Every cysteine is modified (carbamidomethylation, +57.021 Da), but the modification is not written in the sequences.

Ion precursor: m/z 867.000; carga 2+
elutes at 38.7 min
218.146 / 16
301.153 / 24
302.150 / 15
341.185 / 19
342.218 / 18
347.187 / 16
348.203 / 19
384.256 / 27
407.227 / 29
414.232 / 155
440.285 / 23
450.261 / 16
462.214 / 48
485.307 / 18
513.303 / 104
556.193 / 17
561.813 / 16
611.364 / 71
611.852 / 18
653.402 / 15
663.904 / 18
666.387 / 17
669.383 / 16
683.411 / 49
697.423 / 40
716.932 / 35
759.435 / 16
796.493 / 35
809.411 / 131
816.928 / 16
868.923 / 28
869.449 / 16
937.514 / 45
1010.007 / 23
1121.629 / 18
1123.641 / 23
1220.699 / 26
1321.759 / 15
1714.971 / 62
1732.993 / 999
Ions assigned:
- y2+, 218.15
- b3+, 301.15
- y3+, 347.19
- internal PLH, 348.20
- b4+, 414.23
- internal QLVV, 440.29
- y4+, 462.21
- a5+, 485.31
- b5+, 513.30
- b7-NH3+, 666.39
- b7+, 683.41
- y13++, 716.93
- b8+, 796.49
- y7+, 809.41
- y8+, 937.51
- y10+, 1121.63
- y11+, 1220.70
- precursor+, 1732.99
Matches:
1. TAQLVVALKPLHDEAK | 99%
Modifications: none
Calculated mass: 1731.9883 Da
Explained intensity: 77%
Bond coverage: 10 of 15
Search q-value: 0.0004
Specificity: one end was not made by the enzyme

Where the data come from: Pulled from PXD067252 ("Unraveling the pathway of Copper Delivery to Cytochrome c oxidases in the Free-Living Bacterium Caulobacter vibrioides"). Source species: Caulobacter vibrioides NA1000. Recorded for this sample: strain: NA1000; material: whole cells. The protease used was trypsin. Data were collected on timsTOF Pro.